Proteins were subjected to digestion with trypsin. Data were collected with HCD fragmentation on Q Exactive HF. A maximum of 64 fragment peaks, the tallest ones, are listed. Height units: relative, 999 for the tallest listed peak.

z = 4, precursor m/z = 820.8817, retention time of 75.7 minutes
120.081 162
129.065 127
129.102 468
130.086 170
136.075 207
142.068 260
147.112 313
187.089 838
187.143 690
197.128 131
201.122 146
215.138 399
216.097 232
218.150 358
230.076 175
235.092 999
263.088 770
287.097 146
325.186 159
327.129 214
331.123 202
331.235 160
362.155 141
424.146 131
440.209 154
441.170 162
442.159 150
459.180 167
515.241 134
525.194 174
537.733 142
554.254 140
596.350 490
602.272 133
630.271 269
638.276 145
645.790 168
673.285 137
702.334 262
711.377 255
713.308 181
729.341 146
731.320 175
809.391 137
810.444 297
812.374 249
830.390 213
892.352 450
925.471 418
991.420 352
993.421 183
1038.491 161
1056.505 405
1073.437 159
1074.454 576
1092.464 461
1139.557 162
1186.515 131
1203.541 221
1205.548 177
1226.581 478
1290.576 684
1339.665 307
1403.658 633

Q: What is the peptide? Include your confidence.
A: MMVDKDGDVTITNDGATILSM[+15.9949]MDVDHQIAK
Confidence: 0.85
Also possible: MMVDKDGDVTITNDGATILSMM[+15.9949]DVDHQIAK (prob. 0.15)

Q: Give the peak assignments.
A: 129.065 is int GA; 129.102 is y1-H2O+; 130.086 is y1-NH3+; 147.112 is y1+; 187.143 is int TI-CO; 197.128 is int TI-H2O; 201.122 is y2-NH3+; 215.138 is int TI; 216.097 is int TN; 218.150 is y2+; 230.076 is int ND; 235.092 is a2+; 263.088 is b2+; 287.097 is int NDG; 331.123 is int TND; 331.235 is y3+; 362.155 is b3+; 537.733 is b10-H2O++; 596.350 is y5+; 602.272 is y10++; 645.790 is y11++; 702.334 is y12++; 711.377 is y6+; 809.391 is y14++; 810.444 is y7+; 892.352 is b8+; 925.471 is y8+; 991.420 is b9+; 1038.491 is y19++; 1056.505 is y9+; 1074.454 is b10-H2O+; 1092.464 is b10+; 1186.515 is y10-NH3+; 1203.541 is y10+; 1205.548 is b11+; 1226.581 is y11-CH4SO+; 1290.576 is y11+; 1339.665 is y12-CH4SO+; 1403.658 is y12+